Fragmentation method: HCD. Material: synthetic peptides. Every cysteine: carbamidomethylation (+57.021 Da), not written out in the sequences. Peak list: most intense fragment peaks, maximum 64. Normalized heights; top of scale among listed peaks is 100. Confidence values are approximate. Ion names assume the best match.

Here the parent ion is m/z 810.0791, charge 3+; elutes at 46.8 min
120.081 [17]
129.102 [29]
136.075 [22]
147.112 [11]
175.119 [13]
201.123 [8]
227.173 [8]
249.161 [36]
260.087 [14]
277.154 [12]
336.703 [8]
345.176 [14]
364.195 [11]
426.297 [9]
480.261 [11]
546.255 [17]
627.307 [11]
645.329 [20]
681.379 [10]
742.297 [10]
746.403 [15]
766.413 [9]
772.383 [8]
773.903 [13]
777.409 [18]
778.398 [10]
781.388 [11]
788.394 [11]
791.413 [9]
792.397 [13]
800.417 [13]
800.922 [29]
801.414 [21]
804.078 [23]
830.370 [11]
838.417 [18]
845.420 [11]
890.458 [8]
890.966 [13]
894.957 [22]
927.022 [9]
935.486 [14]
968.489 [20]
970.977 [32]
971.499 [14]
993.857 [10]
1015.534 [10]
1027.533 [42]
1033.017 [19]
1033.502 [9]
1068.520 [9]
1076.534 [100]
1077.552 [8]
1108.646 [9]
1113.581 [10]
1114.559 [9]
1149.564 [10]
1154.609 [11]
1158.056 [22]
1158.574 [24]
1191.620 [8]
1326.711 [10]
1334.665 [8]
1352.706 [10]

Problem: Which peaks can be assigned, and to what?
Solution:
175.119	y1
480.261	y4
935.486	y8
773.903	y14 2+
838.417	y15 2+
894.957	y16 2+
968.489	y17 2+
1033.017	y18 2+
1076.534	y19 2+
1158.056	y20 2+
277.154	b2
1149.564	y20-NH3 2+
1068.520	b19-NH3 2+
249.161	a2
804.078	prec-H2O 3+
120.081	imm F
136.075	imm Y

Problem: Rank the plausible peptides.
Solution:
#1 IYSEFIEADAPKEINIDFGTR 0.90

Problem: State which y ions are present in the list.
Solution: y1, y4, y8, y14, y15, y16, y17, y18, y19 and y20.

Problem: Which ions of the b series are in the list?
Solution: b2.

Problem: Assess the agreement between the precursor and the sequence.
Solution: Expected m/z 810.0725; deviation +8.1 ppm.